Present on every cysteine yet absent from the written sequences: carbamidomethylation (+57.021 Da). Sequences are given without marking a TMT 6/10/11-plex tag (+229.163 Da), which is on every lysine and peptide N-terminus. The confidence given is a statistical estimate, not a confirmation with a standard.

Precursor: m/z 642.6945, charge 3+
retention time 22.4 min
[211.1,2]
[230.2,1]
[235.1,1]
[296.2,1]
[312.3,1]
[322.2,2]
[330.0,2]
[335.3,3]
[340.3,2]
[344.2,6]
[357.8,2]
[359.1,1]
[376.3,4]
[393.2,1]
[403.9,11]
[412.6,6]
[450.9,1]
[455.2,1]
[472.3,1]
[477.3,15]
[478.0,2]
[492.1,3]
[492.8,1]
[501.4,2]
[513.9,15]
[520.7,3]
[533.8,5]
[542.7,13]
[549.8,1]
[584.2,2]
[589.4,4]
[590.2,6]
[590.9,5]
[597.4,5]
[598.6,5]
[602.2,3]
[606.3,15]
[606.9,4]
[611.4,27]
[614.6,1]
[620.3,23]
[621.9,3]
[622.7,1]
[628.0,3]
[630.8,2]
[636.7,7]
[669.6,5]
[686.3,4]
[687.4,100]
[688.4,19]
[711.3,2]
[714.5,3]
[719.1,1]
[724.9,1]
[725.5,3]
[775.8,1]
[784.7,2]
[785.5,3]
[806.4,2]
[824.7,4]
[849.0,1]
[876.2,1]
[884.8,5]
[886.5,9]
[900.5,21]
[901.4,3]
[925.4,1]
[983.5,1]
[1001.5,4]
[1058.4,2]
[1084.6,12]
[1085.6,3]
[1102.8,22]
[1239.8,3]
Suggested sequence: EINQADTTHPLTK (0.99)
Formula: C78[13C]8H142N20[15N]2O27
Monoisotopic mass: 1925.0624 Da
Mass error: -0.4 ppm
Bonds covered: 7 of 12
Precursor neutral mass: 1925.062 Da
Cleavage: one end was not made by the enzyme
Order not fixed by the main ion series: E1-Q4, T8-H9, P10-L11
Assignments: 376.3 y1, 477.3 y2, 687.4 y4, 344.2 y4++, 513.9 y7++, 606.9 y9++, 714.5 b4, 785.5 b5, 900.5 b6, 1001.5 b7, 1239.8 b9, 620.3 b9++, 725.5 b11++, 403.9 y5-H2O++, 1084.6 b8-H2O, 542.7 b8-H2O++, 611.4 b9-H2O++, 688.4 y4 isotope, 901.4 b6 isotope, 1085.6 b8-H2O isotope

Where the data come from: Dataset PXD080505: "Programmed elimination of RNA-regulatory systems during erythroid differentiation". The study covers Homo sapiens and Mus musculus. Recorded for this sample: material: sorted blood reticulocytes; method: TMT multiplexed, SPS-MS3 with FAIMS; fraction: BPRP fraction 01. Protein cleavage by trypsin. Fragmentation method: CID. MS2 resolution: low (0.5 m/z tolerance).